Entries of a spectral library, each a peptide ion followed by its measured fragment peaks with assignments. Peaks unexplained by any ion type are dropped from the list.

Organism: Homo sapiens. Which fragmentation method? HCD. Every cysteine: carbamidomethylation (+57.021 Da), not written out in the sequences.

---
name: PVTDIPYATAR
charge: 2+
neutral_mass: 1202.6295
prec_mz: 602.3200
mass: [136.075,155.081,169.133,173.092,175.119,197.128,201.123,217.082,233.127,261.123,298.177,332.160,395.192,413.202,418.239,433.210,498.291,526.288,581.305,593.317,661.333,678.356,791.440,906.468,989.500,1007.514,1106.575]
RelativeIntensity: [21,10,604,12,68,304,28,12,13,12,71,16,47,386,14,12,88,60,47,56,24,1000,322,153,19,663,107]
assignment: ["imm Y","internal AT-H2O","a2+","internal AT","y1+","b2+","internal VT","internal TD","internal PY-CO","internal PY","b3+","internal PYA","b4-H2O+","b4+","y4+","internal PYAT","a5+","b5+","y5+","p-H2O++","y6-NH3+","y6+","y7+","y8+","y9-H2O+","y9+","y10+"]
Certainty: 99%

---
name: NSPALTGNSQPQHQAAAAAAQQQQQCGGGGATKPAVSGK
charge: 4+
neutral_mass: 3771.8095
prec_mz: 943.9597
mass: [141.102,169.096,174.087,202.081,282.180,291.166,299.135,353.142,370.171,390.231,483.250,558.323,623.803,879.929,893.692,893.940,894.187,935.119,935.453,979.464,1015.005,1029.572,1063.838,1086.038,1086.589,1097.524,1097.855,1135.232,1157.075,1191.257,1221.100,1246.614,1289.618,1374.670,1402.206]
RelativeIntensity: [160,473,449,435,232,270,165,228,345,117,148,542,126,154,248,881,727,223,489,177,107,142,310,135,344,452,1000,148,204,400,148,375,115,166,118]
assignment: ["internal PA-CO","internal PA","a2+","b2+","internal PAL","y3+","b3+","b4-NH3+","b4+","y4+","b5+","y6+","y14++","y18++","y37++++","y37++++ M+1","y37++++ M+2","y29+++","b20-NH3++","y20++","y21++","y12+","y33+++","y23++","y13+","y34+++","y34+++ M+1","y35+++","y25++","y37+++","y26++","y14+","y27++","y15+","y29++"]
Certainty: 99%